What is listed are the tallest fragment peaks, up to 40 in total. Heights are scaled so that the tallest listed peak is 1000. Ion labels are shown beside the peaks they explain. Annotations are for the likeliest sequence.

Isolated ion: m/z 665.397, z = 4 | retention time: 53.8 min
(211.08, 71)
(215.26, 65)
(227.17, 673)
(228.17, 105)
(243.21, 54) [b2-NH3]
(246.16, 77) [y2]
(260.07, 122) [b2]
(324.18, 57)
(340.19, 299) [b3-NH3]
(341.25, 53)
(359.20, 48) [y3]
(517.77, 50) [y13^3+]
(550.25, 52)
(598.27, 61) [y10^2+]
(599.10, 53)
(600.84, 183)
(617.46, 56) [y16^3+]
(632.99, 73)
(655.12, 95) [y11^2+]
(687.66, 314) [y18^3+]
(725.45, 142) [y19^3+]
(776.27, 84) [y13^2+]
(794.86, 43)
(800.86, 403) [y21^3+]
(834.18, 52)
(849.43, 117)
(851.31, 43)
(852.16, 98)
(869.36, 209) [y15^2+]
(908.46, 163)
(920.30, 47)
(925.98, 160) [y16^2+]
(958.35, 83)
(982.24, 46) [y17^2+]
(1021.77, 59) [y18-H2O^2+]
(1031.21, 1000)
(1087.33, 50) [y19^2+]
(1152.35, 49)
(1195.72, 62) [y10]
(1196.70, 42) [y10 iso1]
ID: MKPEIPLLADNKIPIRDELLLVK
P(correct): 99%
Lower-ranked matches: -
Bond coverage: 11 of 22
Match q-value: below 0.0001
Source protein: Uncharacterized protein YxbD (yxbD, P46328)
Residues: 134-156
Organism: Bacillus subtilis
Neutral mass: 2657.559 Da
Residues whose order the peaks leave open: M1-K2, P3-E4, A9-D10, N11-K12, P14-L20, V22-K23

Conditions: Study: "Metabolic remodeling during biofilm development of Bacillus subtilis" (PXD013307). Source species: Bacillus subtilis subsp. subtilis NCIB 3610 = ATCC 6051 = DSM 10. Proteolytic enzyme: trypsin. The spectra were recorded with HCD fragmentation. Fragment masses are of low resolution, good to about 0.5 m/z.